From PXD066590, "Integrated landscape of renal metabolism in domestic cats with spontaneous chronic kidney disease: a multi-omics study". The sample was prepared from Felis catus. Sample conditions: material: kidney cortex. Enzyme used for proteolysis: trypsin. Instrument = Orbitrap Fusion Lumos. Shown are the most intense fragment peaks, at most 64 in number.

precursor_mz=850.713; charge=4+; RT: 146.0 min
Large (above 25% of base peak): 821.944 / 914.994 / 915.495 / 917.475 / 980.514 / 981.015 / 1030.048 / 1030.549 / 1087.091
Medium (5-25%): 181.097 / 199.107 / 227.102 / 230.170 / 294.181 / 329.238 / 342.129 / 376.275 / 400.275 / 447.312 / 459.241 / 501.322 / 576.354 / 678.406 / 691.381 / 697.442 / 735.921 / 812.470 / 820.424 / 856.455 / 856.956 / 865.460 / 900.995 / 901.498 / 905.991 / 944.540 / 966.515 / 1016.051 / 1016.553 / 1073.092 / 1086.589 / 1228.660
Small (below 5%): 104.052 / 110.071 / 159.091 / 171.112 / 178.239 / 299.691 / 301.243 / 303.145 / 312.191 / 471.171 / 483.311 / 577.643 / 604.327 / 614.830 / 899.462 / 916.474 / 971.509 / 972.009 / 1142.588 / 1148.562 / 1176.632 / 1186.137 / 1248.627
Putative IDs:
* [TMT6plex]-VATPVDWK[TMT6plex]DGDSVMVLPTIPEDEAK[TMT6plex]: very strong
PTMs: a TMT 6/10/11-plex tag on the N-terminus, a TMT 6/10/11-plex tag on K8 and a TMT 6/10/11-plex tag on K25
Molecular formula: C144[13C]12H250N31[15N]3O47S
Calculated monoisotopic mass: 3398.8252 Da
Intensity explained: 91%
Precursor neutral mass: 3398.823 Da
Marked peaks: y1+ at 376.275, y2+ at 447.312, y3+ at 576.354, y4+ at 691.381, y5+ at 820.424, y6+ at 917.475, y6++ at 459.241, y9+ at 1228.660, y9++ at 614.830, b1+ at 329.238, b2+ at 400.275, b3+ at 501.322, b5+ at 697.442, b6+ at 812.470, b8++ at 678.406, b9++ at 735.921, b11++ at 821.944, b12++ at 865.460, b13++ at 914.994, b14++ at 980.514, b15++ at 1030.048, b16++ at 1086.589, y6-H2O+ at 899.462, b3-H2O+ at 483.311, b12-H2O++ at 856.455, b13-H2O++ at 905.991, b14-H2O++ at 971.509, b14-NH3++ at 972.009, b18-H2O++ at 1176.632, a1+ at 301.243, internal TP-CO at 171.112, internal TP-H2O at 181.097, internal TP at 199.107, internal PE at 227.102, internal LPT-H2O at 294.181, internal LPT at 312.191, internal PED at 342.129, internal PEDE at 471.171, Imm-M at 104.052, Imm-W at 159.091, intact tag at 230.170, b12-H2O++ M+1 at 856.956, b13++ M+1 at 915.495, b14++ M+1 at 981.015, b15++ M+1 at 1030.549, b16++ M+1 at 1087.091